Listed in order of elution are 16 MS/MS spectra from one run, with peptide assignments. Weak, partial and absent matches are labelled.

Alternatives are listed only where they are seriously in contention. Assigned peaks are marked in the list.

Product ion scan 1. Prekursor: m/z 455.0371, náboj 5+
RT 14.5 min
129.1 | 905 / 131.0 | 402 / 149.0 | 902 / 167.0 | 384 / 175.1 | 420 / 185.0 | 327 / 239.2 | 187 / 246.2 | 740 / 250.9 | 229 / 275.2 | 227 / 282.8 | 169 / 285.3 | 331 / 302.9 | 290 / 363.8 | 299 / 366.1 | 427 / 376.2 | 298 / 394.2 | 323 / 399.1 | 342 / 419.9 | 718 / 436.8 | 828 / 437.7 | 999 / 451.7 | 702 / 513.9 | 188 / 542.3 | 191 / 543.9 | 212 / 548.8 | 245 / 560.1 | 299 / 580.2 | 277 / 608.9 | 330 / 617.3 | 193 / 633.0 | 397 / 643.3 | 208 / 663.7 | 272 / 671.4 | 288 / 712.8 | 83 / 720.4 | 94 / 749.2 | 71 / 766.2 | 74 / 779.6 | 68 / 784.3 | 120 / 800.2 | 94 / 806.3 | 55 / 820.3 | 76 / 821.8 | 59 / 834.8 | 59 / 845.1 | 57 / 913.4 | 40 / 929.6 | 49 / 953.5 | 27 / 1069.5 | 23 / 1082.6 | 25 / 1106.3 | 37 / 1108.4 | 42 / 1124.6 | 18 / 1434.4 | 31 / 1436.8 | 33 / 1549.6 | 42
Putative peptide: unassigned

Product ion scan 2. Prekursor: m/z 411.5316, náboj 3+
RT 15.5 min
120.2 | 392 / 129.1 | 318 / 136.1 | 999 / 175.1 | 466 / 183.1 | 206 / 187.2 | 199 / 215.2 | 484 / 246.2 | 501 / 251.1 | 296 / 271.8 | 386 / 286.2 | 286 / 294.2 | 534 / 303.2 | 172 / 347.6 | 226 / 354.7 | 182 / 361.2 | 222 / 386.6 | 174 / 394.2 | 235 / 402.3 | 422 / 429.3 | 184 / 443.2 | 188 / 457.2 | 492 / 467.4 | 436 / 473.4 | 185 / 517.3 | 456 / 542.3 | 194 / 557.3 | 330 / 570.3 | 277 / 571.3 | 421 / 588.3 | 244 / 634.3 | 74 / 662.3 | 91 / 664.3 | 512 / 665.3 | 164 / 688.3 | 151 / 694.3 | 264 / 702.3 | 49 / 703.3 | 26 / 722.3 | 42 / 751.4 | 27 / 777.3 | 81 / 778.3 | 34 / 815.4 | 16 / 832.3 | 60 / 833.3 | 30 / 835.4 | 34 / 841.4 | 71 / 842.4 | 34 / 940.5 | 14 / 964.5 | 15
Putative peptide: no peptide assigned

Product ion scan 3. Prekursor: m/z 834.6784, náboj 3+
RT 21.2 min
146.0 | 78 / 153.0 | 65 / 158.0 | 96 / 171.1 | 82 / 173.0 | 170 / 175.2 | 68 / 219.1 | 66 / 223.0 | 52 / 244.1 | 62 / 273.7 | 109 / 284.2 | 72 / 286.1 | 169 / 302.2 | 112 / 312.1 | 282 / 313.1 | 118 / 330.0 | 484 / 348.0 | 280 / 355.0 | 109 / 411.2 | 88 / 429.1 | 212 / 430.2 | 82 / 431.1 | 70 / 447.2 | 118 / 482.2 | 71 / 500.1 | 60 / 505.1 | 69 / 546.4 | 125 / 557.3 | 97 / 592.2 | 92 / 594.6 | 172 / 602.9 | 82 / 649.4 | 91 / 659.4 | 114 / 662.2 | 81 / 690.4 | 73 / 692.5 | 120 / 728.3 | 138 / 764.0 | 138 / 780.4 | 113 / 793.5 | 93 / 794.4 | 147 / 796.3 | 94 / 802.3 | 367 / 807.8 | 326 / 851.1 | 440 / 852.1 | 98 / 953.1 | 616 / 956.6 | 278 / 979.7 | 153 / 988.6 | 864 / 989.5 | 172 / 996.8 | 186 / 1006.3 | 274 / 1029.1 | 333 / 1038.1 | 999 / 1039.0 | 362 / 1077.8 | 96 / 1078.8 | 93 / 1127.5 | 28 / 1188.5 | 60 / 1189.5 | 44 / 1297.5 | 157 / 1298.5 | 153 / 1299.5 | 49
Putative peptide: no confident match

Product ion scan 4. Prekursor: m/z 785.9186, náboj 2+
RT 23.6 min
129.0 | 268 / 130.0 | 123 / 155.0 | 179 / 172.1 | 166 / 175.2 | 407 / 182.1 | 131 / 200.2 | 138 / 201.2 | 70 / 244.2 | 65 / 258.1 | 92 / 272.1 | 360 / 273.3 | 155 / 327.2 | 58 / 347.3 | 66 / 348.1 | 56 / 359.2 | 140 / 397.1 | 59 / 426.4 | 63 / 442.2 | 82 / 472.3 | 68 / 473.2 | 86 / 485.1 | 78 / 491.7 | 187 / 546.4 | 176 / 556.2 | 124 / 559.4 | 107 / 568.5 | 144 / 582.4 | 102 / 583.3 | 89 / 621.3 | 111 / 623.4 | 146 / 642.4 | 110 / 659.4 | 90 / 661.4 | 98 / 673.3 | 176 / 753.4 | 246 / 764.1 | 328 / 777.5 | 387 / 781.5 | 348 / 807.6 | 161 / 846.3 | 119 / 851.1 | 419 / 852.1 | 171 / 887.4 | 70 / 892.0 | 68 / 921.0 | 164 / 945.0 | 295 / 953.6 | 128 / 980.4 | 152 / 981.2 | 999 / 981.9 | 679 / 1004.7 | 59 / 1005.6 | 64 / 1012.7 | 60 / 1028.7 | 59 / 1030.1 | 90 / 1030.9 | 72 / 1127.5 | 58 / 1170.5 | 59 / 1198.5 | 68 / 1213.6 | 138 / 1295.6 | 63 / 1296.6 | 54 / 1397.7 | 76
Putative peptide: none found

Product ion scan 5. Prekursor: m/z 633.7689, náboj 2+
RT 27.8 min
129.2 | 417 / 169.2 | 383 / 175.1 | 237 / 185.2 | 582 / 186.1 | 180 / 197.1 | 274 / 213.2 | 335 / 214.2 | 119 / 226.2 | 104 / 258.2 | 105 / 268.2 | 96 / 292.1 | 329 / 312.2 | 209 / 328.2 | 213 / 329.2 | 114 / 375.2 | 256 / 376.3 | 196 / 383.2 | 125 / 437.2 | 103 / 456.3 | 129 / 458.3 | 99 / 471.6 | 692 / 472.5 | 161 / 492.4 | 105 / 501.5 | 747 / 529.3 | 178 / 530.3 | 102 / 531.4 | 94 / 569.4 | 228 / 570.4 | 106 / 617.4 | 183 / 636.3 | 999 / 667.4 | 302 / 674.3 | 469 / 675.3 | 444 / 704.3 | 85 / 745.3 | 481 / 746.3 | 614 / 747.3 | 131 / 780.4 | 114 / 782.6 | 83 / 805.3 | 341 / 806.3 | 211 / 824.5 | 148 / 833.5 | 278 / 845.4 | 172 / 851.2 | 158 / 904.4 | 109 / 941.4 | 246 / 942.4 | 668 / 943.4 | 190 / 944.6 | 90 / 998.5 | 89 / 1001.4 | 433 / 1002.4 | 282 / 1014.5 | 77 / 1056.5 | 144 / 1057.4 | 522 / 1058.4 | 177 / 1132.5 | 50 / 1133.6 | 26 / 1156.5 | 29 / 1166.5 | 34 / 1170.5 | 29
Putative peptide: not identified

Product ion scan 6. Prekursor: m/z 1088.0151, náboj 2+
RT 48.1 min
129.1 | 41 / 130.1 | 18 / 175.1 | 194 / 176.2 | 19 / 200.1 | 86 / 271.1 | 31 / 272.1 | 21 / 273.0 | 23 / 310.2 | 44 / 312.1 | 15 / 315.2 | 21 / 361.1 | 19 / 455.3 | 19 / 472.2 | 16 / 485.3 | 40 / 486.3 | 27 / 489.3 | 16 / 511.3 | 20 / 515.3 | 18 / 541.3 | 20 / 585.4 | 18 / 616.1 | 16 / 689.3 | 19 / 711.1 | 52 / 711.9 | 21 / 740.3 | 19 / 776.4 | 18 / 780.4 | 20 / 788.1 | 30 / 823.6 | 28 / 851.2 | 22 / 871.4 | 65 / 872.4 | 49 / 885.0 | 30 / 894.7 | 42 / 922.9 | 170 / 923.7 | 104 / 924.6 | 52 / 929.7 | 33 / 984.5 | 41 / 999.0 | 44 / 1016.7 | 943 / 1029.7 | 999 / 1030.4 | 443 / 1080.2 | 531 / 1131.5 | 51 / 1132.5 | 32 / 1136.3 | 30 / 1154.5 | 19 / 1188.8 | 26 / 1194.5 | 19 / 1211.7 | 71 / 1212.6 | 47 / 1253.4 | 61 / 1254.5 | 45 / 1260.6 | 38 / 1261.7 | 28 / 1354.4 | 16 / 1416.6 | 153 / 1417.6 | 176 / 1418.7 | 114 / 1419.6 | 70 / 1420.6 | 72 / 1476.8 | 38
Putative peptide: none found

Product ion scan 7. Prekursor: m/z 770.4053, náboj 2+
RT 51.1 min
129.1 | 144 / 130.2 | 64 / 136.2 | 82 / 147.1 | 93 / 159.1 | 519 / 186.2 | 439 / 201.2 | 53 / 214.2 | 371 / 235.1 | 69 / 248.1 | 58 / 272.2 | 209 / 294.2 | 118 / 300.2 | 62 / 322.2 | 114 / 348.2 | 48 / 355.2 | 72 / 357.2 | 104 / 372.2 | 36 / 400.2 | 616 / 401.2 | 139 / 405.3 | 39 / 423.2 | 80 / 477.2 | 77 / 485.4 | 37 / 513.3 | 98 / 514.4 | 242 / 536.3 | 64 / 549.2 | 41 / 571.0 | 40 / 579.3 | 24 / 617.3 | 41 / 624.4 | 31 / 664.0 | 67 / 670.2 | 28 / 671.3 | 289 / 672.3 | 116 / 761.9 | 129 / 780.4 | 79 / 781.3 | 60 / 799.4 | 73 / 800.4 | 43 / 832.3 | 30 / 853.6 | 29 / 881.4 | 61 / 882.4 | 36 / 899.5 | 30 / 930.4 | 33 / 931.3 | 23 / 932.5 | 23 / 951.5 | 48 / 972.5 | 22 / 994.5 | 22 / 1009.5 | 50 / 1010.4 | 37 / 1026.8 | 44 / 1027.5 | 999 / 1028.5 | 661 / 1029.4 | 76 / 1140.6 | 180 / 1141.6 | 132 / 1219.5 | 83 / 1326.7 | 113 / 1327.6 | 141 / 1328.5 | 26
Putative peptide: no reliable match

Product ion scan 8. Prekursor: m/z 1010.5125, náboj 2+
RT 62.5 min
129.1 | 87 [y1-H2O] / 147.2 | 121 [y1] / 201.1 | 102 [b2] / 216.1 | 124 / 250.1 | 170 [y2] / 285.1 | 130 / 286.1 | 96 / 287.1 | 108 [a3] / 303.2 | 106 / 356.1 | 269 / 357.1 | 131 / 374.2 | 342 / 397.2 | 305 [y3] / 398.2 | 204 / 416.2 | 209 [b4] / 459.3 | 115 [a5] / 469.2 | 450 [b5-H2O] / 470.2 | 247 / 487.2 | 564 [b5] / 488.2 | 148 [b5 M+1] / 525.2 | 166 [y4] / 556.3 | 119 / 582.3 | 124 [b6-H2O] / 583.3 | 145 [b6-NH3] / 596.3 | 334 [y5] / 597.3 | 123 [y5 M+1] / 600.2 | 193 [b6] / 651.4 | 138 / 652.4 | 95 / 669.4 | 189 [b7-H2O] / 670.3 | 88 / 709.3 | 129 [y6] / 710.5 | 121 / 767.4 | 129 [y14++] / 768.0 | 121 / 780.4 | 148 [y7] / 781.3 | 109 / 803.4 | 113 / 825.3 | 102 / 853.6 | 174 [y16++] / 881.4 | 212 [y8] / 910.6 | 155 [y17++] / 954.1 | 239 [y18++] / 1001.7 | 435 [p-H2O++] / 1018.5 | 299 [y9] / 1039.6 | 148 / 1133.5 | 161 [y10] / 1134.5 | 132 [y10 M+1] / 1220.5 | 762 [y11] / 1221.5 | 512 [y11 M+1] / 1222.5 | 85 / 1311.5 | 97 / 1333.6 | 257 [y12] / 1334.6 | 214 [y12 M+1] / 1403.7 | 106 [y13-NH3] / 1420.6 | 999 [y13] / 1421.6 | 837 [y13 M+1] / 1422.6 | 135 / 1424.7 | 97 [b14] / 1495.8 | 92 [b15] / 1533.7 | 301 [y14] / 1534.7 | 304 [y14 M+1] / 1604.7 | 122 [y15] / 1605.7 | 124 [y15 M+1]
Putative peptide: ISNTAISISDHTALAQFCK
P(correct): 90%
From protein: Trifunctional purine biosynthetic protein adenosine-3 (GART, P22102)

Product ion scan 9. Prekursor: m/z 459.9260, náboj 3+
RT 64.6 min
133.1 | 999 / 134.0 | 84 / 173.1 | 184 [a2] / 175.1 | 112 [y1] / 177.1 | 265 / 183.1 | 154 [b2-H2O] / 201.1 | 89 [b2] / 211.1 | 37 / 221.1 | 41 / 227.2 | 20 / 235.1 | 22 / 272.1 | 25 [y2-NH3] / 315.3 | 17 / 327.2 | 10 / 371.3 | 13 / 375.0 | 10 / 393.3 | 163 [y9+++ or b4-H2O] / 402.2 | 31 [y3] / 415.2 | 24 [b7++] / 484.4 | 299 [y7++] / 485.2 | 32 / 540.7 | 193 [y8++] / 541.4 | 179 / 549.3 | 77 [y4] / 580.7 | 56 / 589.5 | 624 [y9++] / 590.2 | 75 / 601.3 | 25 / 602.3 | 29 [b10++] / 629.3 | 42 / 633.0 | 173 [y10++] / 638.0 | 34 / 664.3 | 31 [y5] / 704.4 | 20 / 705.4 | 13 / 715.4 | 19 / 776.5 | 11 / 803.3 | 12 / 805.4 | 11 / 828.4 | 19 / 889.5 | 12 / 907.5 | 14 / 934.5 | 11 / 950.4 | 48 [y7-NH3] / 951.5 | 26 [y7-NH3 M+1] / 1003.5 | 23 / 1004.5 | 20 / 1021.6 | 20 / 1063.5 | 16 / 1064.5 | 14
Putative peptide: LSPIFRDFLNR
P(correct): 99%
Mods: none
From protein: Serine/threonine-protein kinase PAK 2 (PAK2, Q13177)

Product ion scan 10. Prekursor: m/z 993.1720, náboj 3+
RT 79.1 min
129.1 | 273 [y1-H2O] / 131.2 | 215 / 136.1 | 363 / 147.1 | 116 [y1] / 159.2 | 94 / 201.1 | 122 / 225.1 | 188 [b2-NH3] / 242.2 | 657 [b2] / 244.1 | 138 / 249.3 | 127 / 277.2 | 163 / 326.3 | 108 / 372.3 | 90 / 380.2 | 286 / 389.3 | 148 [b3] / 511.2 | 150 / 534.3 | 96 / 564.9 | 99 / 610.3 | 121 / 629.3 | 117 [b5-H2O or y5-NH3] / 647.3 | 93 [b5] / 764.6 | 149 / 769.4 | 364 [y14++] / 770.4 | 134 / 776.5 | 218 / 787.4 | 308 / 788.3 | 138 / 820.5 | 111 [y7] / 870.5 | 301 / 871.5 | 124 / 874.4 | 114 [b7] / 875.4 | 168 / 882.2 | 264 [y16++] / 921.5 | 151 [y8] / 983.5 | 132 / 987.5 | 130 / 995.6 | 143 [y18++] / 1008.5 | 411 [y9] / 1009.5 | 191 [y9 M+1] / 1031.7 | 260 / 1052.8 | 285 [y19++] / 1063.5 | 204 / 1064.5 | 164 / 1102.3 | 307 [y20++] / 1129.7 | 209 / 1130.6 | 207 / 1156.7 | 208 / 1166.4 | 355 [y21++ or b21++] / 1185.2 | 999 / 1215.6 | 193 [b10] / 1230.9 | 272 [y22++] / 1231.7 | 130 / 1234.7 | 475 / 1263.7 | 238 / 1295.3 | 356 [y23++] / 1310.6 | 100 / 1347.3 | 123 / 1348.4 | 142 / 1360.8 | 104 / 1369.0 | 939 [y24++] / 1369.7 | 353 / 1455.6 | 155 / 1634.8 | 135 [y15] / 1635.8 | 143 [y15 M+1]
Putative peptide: LQFEEQVNNIKPDIMAVSTACEEIKK
P(correct): 90%
From protein: Protein diaphanous homolog 3 (DIAPH3, Q9NSV4)

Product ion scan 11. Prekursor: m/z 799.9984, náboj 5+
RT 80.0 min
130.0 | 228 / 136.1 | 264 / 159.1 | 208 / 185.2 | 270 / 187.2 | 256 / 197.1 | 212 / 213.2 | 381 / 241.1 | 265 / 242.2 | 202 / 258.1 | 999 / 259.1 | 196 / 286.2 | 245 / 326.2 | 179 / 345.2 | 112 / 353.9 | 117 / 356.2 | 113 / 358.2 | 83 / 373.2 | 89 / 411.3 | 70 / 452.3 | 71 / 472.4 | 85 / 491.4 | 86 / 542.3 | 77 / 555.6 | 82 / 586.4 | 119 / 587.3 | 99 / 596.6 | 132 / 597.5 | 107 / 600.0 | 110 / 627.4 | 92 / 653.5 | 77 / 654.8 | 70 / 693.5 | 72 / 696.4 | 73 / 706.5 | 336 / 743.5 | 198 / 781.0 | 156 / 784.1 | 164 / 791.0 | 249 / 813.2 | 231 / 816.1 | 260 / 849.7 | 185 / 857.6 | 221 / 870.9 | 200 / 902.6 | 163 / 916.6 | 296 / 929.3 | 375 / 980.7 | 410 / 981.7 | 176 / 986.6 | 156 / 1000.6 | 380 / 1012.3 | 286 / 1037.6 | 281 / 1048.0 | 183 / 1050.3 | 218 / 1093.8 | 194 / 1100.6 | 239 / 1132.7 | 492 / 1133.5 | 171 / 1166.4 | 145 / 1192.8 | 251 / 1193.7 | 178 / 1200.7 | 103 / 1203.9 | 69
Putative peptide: no confident match

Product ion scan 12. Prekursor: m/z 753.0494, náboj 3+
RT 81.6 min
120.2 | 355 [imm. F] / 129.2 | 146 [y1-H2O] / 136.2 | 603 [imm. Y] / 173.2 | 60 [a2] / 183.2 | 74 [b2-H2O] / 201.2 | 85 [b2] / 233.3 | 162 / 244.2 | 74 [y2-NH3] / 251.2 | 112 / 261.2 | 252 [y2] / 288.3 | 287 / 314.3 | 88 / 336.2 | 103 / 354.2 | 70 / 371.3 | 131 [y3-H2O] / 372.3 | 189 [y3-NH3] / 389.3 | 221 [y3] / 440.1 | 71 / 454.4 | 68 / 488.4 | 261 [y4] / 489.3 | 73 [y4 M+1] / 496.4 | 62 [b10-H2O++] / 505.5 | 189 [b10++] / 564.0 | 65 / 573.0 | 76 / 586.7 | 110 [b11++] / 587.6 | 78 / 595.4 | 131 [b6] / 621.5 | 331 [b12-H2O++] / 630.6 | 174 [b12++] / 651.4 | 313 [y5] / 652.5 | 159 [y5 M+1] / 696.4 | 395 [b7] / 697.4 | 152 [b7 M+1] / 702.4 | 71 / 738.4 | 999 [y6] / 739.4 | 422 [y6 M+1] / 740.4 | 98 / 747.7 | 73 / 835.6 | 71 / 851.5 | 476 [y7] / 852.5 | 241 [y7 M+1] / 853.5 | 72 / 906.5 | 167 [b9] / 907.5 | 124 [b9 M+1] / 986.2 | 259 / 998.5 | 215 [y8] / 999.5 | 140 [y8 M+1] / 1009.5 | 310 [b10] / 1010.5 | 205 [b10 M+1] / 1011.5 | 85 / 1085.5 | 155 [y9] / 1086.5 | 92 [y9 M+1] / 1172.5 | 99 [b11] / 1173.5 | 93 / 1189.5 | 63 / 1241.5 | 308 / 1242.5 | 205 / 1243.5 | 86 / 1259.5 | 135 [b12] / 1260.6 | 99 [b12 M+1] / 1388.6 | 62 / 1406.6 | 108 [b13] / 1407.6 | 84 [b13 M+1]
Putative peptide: LSGSHLTPLCYSFISYVQNK
P(correct): 90%
From protein: Fanconi anemia group I protein (FANCI, Q9NVI1)

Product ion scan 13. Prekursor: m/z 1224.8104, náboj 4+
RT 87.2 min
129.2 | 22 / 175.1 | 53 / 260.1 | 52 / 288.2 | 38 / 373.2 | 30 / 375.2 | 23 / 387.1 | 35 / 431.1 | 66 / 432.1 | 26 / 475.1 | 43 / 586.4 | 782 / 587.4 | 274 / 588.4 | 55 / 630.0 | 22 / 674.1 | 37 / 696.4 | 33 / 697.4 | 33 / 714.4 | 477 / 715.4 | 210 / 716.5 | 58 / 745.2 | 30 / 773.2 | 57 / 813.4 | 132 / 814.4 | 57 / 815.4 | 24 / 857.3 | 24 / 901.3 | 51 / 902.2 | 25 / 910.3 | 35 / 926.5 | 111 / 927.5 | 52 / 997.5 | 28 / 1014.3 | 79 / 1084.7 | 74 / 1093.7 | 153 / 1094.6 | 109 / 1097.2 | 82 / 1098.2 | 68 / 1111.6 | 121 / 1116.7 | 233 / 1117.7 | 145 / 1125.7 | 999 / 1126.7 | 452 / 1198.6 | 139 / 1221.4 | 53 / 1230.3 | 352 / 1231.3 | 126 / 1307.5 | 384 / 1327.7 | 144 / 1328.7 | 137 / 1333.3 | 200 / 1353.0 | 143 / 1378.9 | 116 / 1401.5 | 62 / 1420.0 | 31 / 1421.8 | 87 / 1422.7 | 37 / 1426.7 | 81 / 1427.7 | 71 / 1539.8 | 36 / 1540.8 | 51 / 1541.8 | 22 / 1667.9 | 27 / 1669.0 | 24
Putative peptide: none found

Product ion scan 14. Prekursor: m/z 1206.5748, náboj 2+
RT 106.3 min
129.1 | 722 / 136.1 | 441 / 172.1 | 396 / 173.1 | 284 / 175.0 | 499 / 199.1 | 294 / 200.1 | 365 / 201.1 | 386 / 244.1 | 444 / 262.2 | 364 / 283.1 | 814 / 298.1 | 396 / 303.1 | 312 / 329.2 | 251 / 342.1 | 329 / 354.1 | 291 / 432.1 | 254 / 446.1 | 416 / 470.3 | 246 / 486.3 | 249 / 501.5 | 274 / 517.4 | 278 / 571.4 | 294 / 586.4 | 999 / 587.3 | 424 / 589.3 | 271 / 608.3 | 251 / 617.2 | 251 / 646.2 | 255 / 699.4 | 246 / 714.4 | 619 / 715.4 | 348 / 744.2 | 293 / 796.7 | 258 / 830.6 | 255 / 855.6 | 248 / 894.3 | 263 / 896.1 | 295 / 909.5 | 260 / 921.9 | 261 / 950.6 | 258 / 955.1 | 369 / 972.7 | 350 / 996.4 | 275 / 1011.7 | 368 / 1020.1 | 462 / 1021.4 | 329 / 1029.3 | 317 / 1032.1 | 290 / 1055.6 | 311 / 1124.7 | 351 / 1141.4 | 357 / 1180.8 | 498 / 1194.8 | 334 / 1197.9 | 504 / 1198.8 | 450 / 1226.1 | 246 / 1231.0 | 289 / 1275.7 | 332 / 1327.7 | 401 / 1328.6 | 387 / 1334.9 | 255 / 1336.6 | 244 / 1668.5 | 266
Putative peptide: no peptide assigned

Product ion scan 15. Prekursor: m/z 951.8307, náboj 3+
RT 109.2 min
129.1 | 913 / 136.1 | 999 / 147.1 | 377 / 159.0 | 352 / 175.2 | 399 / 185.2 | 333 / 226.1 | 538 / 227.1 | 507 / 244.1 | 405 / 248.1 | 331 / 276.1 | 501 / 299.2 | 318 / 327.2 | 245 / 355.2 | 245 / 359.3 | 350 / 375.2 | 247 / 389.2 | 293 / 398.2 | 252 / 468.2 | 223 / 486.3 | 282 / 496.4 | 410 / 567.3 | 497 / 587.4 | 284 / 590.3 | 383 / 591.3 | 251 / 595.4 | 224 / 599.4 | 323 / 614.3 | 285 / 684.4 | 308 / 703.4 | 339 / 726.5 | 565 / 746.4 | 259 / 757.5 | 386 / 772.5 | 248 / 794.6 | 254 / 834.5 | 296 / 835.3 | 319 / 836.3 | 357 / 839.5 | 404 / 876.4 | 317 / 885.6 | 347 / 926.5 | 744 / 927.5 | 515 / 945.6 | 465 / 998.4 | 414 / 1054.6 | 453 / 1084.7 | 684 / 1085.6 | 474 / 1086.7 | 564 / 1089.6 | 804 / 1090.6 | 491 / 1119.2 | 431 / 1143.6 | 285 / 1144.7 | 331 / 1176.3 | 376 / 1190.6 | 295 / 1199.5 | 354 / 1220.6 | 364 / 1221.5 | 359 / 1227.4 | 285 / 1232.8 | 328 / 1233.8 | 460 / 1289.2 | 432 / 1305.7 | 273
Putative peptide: no reliable match

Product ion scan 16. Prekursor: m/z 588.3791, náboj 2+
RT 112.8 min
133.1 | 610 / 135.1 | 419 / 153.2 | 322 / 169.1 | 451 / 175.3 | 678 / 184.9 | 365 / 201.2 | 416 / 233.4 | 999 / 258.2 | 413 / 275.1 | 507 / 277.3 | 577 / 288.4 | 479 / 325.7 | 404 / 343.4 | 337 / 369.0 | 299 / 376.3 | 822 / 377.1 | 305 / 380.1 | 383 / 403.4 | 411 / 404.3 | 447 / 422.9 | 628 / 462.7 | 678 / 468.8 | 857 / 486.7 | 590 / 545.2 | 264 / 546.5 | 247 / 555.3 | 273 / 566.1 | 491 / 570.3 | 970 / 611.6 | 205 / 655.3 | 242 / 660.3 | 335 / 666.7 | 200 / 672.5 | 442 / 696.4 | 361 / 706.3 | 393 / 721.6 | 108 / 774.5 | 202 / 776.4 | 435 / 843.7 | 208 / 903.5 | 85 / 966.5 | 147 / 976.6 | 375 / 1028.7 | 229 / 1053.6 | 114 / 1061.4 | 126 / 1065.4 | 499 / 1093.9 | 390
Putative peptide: no reliable match

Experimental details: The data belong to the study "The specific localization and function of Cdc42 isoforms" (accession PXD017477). The origin of the sample is Homo sapiens. GFP-Trap pull-down from transfected HEK cell lysates, on-bead trypsin/LysC digestion, C18 StageTip desalting; nanoLC C18 50 cm, 100 min gradient, Orbitrap Fusion with HCD and ion-trap MS/MS; Sequest HT/Proteome Discoverer search results (.msf). Proteins were cut into peptides with trypsin. Fragmentation by HCD; spectra measured on Orbitrap Fusion. Fragment m/z values are accurate only to about 0.5.